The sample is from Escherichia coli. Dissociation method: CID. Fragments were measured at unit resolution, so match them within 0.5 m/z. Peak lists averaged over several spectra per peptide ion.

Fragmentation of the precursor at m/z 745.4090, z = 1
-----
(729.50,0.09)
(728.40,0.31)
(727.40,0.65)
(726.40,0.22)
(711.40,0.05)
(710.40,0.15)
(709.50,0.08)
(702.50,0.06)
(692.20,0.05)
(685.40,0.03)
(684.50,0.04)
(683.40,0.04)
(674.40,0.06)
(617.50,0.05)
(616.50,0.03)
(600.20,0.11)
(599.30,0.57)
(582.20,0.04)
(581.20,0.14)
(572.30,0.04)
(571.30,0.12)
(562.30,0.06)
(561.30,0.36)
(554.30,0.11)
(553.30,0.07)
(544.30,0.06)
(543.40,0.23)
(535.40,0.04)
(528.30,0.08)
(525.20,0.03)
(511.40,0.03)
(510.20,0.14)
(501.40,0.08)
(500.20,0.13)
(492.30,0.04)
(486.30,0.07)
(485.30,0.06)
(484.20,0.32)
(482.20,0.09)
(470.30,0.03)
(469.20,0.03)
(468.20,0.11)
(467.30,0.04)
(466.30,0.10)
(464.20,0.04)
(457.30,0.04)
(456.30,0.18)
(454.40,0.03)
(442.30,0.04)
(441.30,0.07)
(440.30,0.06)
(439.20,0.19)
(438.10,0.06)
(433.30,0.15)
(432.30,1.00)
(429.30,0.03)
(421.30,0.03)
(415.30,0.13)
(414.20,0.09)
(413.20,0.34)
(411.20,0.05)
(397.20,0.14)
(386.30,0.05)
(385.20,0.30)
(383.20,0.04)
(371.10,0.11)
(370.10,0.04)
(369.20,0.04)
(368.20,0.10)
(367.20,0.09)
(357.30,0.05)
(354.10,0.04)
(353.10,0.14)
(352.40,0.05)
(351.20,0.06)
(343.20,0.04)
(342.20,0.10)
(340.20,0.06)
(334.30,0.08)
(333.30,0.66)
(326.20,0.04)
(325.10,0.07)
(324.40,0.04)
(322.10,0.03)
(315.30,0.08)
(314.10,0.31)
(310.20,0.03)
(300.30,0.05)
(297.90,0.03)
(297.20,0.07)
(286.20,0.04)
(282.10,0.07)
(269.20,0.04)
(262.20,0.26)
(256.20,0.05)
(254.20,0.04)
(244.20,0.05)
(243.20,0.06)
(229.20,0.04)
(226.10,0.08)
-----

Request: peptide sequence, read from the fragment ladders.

A neutral mass of 744.402 Da follows from the precursor at m/z 745.4090 with charge 1+.

y ladder (C-terminus first), start = water + proton (19.018):
y2 262.20: +243.18 = a gap consistent with D + K/Q, or E + N, or G + W, or R + S
y3 333.30: +71.10 = A
y4 432.30: +99.00 = V
y5 561.30: +129.00 = E
Step from the final y ion to the whole peptide (MH+): 184.11 = a gap consistent with A + L/I, or P + S

Take a proton (1.007) as the start and read the b series from the N-terminus:
b? 314.10: +313.09 = a stretch of undetermined residues
b? 413.20: +99.10 = V
b? 484.20: +71.00 = A
b? 599.30: +115.10 = D
Last b ion to whole peptide (MH+, less water): 128.10 = K/Q

These steps get as far as [184.11 Da]EVAD(K/Q), leaving the gaps open.

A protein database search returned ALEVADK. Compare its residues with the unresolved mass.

AL accounts for the 184.11 gap (calc. 184.121).
Its calculated mass is 744.402 Da, and the precursor gives 744.402.

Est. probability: 0.99
Matched peaks: 262.20 is y2; 333.30 is y3; 432.30 is y4; 561.30 is y5; 314.10 is b3; 413.20 is b4; 484.20 is b5; 599.30 is b6; 466.30 is b5-H2O; 581.20 is b6-H2O; 385.20 is a4; 456.30 is a5; 571.30 is a6; 727.40 is p-H2O; 433.30 is y4 M+1; 467.30 is b5-H2O M+1; 485.30 is b5 M+1; 562.30 is y5 M+1; 582.20 is b6-H2O M+1; 600.20 is b6 M+1